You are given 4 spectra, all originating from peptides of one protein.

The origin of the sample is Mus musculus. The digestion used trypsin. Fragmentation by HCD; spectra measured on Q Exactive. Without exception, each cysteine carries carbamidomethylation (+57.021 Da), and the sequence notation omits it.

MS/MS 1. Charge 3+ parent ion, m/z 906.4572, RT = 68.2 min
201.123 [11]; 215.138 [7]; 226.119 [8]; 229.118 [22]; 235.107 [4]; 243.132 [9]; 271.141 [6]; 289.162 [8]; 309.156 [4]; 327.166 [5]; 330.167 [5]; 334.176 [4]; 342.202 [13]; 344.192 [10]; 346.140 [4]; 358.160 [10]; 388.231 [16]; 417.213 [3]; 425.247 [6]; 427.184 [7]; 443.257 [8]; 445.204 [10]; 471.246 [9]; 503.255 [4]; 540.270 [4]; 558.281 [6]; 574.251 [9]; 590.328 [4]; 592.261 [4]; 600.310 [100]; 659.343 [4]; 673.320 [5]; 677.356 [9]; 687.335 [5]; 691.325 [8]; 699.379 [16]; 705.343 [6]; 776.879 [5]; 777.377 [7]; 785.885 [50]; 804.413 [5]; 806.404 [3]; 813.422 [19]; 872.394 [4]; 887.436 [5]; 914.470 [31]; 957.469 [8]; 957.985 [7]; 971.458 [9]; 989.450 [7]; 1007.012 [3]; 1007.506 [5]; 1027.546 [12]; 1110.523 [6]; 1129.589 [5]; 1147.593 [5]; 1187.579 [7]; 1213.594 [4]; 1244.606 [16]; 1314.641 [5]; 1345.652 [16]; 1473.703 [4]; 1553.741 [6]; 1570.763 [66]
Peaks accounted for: a2 (201.123) | LT internal (215.138) | PQ internal (226.119) | b2 (229.118) | SF internal (235.107) | LE internal (243.132) | y2 (289.162) | PQT-H2O internal (309.156) | PQT internal (327.166) | LES internal (330.167) | SFV internal (334.176) | b3 (342.202) | TK(gg) internal (344.192) | DLE internal (358.160) | y3 (388.231) | VTK(gg) internal (443.257) | b4 (471.246) | y4 (503.255) | b5-H2O (540.270) | b5 (558.281) | FVTK(gg) internal (590.328) | y5 (600.310) | b6-H2O (687.335) | y6 (699.379) | b6 (705.343) | y14-H2O²⁺ (776.879) | y14-NH3²⁺ (777.377) | y14²⁺ (785.885) | b7 (804.413) | y7 (813.422) | y8 (914.470) | y16²⁺ (957.469) | y17²⁺ (1007.012) | y17²⁺ M+1 (1007.506) | y9 (1027.546) | b9-H2O (1129.589) | b9 (1147.593) | y10 (1187.579) | y11 (1244.606) | y12 (1345.652) | y13 (1473.703) | y14-NH3 (1553.741) | y14 (1570.763)
Peptide: IDLESFVTK(gg)PQTGCLTNVPDVNR
Confidence: 99%

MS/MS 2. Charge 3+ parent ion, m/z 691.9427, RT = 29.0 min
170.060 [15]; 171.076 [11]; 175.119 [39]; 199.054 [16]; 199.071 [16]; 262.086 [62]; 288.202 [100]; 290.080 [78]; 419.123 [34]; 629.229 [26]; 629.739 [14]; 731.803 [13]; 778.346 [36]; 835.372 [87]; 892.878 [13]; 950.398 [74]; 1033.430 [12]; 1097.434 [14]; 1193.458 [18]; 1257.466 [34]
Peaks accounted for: y1 (175.119) | a2 (262.086) | y2 (288.202) | b2 (290.080) | b3 (419.123) | y6 (778.346) | y7 (835.372) | y14²⁺ (892.878) | y8 (950.398) | y9-CH4SO (1033.430) | y9 (1097.434) | y10 (1257.466)
Peptide: CEEGK(gg)VCM(ox)DGSCQDLR
Confidence: 99%

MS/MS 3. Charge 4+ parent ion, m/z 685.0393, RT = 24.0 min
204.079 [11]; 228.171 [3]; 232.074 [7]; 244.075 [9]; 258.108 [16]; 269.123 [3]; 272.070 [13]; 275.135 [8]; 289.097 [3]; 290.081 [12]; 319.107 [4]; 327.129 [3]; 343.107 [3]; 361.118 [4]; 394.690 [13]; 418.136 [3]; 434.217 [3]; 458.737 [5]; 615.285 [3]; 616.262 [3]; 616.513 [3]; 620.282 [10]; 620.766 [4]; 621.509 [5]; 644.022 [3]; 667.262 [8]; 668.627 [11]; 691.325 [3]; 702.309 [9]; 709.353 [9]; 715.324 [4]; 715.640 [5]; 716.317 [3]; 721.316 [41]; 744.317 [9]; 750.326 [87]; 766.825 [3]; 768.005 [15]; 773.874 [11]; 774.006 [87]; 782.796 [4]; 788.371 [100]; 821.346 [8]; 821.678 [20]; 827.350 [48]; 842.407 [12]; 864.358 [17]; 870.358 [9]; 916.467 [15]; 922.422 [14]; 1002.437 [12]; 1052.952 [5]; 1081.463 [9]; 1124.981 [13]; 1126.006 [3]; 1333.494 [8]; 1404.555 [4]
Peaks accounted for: CA-CO internal (204.079) | VK internal (228.171) | CA internal (232.074) | b3 (258.108) | EC-H2O internal (272.070) | EC internal (290.081) | CAS internal (319.107) | AEC-H2O internal (343.107) | AEC internal (361.118) | y7²⁺ (394.690) | b4 (418.136) | y3 (434.217) | y8²⁺ (458.737) | y14³⁺ (615.285) | y5 (620.282) | y20⁴⁺ (620.766) | y15³⁺ (668.627) | y6 (691.325) | y16³⁺ (702.309) | y11²⁺ (709.353) | y17³⁺ (721.316) | y18³⁺ (750.326) | y12²⁺ (773.874) | y19³⁺ (774.006) | y7 (788.371) | y20³⁺ (827.350) | y13²⁺ (842.407) | y21³⁺ (870.358) | y8 (916.467) | y14²⁺ (922.422) | y15²⁺ (1002.437) | y16²⁺ (1052.952) | y17²⁺ (1081.463) | y18²⁺ (1124.981)
Peptide: GAECASGTCCHECK(gg)VKPAGEVCR
Confidence: 99%

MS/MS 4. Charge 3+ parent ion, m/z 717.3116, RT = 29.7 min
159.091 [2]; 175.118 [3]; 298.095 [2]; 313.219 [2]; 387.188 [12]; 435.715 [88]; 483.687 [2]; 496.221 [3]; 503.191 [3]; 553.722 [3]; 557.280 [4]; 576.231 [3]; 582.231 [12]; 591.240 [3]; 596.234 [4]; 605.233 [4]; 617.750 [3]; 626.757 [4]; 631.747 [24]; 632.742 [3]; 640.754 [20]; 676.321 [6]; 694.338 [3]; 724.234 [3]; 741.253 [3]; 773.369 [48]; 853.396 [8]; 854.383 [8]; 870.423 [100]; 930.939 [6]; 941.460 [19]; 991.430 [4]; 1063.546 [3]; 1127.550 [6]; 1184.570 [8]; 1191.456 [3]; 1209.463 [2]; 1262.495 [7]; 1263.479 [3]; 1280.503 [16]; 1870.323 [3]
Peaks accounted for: immonium W (159.091) | y1 (175.118) | CH internal (298.095) | y6²⁺ (387.188) | y7²⁺ (435.715) | b6²⁺ (483.687) | b7-H2O²⁺ (503.191) | K(gg)GWA internal (557.280) | b8-H2O²⁺ (596.234) | b8²⁺ (605.233) | b9-H2O²⁺ (631.747) | b9²⁺ (640.754) | y5 (676.321) | b5 (724.234) | y6 (773.369) | y7-NH3 (853.396) | y7 (870.423) | y14²⁺ (930.939) | y8 (941.460) | y9 (1127.550) | y10 (1184.570) | b8-H2O (1191.456) | b8 (1209.463) | b9-H2O (1262.495) | b9-NH3 (1263.479) | b9 (1280.503)
Peptide: ECHCHK(gg)GWAPPNCVQR
Confidence: 99%

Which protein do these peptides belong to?
Disintegrin and metalloproteinase domain-containing protein 8 (Adam8, Q05910).

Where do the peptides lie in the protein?
IDLESFVTKPQTGCLTNVPDVNR (377-399), GAECASGTCCHECKVKPAGEVCR (440-462), CEEGKVCMDGSCQDLR (593-608), ECHCHKGWAPPNCVQR (630-645).

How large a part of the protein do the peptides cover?
The covered part amounts to 78 of 826 residues (9%).